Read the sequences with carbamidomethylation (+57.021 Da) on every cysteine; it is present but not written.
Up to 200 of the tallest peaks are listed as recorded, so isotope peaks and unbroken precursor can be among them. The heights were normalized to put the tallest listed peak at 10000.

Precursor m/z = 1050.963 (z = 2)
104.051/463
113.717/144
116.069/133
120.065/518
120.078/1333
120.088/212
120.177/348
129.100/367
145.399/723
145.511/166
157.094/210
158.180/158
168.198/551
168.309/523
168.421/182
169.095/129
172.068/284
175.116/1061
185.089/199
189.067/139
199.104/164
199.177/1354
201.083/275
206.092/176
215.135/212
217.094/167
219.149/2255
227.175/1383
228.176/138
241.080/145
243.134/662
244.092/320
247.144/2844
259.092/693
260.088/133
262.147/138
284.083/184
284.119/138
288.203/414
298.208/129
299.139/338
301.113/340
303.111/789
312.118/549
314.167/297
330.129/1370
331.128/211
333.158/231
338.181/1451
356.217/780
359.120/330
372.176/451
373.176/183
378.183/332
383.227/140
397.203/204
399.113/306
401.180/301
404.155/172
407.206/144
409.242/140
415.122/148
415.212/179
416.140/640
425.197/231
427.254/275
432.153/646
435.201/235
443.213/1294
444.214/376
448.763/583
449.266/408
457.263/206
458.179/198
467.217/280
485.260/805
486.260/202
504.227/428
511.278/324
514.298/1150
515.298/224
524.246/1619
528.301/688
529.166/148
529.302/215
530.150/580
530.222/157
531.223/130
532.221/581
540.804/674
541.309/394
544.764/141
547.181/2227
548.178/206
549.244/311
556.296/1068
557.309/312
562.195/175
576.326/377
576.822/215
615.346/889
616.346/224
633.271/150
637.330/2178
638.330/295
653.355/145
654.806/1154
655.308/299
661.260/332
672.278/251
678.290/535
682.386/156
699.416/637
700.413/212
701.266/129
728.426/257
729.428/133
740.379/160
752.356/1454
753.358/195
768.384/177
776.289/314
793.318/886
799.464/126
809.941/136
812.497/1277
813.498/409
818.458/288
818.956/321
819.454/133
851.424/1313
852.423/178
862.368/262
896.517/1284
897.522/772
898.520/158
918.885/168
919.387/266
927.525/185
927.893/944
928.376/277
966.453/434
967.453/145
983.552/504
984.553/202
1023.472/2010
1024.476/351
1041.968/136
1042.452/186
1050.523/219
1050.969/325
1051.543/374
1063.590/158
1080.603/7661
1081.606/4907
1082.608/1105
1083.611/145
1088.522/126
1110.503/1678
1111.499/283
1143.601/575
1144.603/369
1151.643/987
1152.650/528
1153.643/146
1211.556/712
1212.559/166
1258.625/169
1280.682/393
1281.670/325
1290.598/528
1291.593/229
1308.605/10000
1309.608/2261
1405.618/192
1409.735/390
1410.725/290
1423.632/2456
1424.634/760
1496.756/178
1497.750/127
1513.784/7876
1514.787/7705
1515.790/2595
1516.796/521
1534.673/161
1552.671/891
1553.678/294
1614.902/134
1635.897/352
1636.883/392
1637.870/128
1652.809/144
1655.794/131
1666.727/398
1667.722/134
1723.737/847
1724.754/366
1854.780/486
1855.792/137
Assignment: FVMGNEDPTSGDVDLGEYR
P(correct): 0.99
Mods: none
Molecular formula: C89H133N23O34S
Matched intensity: 41%
Backbone bonds with an ion: 15 of 18
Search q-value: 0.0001
Measured neutral mass: 2099.911 Da
Labelled peaks:
- 1308.605: y12
- 247.144: b2
- 1423.632: y13
- 1309.608: y12 iso1
- 219.149: a2
- 637.330: y5
- 1023.472: y9
- 1110.503: y10
- 524.246: y4
- 752.356: y6
- 338.181: y2
- 330.129: internal DVD
- 120.078: Imm-F
- 851.424: y7
- 443.213: internal DVDL
- 654.806: y12(2+)
- 927.893: y17(2+)
- 1552.671: y14
- 793.318: b7
- 1723.737: y16
- 303.111: internal MGN
- 1424.634: y13 iso1
- 1211.556: y11
- 432.153: internal MGNE
- 416.140: internal GNED
- 532.221: b5-17
- 678.290: b6
- 1290.598: y12-18
- 1854.780: y17
- 104.051: Imm-M
- 966.453: y8
- 1666.727: y15
- 444.214: internal DVDL iso1
- 1724.754: y16 iso1
- 1024.476: y9 iso1
- 301.113: internal GNE
- 661.260: b6-17
- 378.183: b3
- 359.120: internal NED
- 244.092: internal NE
- 776.289: b7-17
- 549.244: b5
- 655.308: y12(2+) iso1
- 638.330: y5 iso1
- 1553.678: y14 iso1
- 1111.499: y10 iso1
- 919.387: y17-17(2+)
- 862.368: y16(2+)
- 435.201: b4
- 1291.593: y12-18 iso1
- 331.128: internal DVD iso1
- 753.358: y6 iso1
- 1405.618: y13-18
- 1042.452: prec-17(2+)
- 852.423: y7 iso1
- 918.885: y17-18(2+)
- 1212.559: y11 iso1
- 1534.673: y14-18
- 967.453: y8 iso1
- 1855.792: y17 iso1
- 1667.722: y15 iso1
- 260.088: internal SGD

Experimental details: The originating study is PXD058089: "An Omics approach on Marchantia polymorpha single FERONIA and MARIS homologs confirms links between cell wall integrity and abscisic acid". The sample was obtained from Marchantia polymorpha. Sample details: run type: fraction series; material: thallus with rhizoids; pooled conditions: Tak-1, Tak-2, Mpfer-1, Mpmri-1; extract: strong cation exchange fractionation; fraction: SCX fraction 5. The peptides result from digestion with trypsin. For these measurements the instrument was Q Exactive Plus and fragmentation was done by HCD.